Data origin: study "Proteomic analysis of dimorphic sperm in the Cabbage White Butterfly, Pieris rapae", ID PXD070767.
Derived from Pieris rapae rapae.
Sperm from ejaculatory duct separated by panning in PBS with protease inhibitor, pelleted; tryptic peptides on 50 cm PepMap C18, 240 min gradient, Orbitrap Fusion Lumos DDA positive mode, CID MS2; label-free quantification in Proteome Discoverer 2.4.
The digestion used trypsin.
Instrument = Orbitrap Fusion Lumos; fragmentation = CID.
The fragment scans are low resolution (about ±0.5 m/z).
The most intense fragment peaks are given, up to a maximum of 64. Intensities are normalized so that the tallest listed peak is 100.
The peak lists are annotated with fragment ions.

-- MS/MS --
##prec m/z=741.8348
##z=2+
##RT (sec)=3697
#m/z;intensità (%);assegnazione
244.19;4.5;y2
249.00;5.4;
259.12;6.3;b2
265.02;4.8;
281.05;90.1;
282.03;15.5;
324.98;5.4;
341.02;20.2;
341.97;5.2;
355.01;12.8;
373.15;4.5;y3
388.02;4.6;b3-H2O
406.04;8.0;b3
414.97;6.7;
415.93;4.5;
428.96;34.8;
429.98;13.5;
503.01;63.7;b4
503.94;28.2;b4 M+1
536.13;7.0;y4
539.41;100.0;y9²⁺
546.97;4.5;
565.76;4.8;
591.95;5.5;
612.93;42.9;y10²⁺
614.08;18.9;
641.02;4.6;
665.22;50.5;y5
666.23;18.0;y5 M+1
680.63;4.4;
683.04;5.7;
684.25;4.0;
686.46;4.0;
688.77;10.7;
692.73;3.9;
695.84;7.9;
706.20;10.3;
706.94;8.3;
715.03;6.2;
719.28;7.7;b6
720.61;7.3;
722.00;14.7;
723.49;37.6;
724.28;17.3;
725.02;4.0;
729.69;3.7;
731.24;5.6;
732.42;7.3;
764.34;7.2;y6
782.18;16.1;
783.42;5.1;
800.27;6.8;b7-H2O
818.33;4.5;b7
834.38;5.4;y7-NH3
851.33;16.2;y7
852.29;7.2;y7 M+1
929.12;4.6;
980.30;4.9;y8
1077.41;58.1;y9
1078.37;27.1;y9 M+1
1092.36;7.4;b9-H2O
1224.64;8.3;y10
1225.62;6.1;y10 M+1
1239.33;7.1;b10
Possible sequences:
1. EEFPESVEYEPK 99%
PTMs: none
Molecular formula: C67H95N13O25
Share of listed intensity explained: 53%
Cleavages seen: 9 of 11
Measured neutral mass: 1481.655 Da